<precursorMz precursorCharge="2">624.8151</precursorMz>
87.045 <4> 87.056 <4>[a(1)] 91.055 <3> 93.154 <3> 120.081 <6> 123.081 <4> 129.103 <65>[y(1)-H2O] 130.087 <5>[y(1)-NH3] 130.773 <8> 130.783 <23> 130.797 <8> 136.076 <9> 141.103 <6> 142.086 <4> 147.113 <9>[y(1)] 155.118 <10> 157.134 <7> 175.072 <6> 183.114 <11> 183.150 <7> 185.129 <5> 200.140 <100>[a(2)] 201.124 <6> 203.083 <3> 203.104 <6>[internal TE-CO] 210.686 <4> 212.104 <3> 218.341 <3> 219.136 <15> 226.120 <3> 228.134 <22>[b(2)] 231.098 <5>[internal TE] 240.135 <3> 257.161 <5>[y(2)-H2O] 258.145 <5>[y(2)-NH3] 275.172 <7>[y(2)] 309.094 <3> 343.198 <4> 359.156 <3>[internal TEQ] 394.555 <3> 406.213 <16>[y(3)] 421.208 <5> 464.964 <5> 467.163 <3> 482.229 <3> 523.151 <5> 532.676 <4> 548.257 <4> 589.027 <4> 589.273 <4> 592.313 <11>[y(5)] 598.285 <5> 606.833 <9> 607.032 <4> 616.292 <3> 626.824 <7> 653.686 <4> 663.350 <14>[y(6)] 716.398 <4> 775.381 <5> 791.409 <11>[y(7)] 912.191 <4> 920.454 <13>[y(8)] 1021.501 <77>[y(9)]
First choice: NITEQASVMQK [99%]
Chemical formula: C51H89N15O19S
Explained intensity: 59%
Bond coverage: 8 of 10
Protein's organism: Homo sapiens
Residues whose order the peaks leave open: N1-I2, S7-V8

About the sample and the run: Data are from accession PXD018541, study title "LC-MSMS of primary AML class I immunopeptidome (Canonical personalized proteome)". The analysed material came from Homo sapiens. Prep note: protease digestion skipped. The mass spectrometer used for acquisition was Q Exactive HF.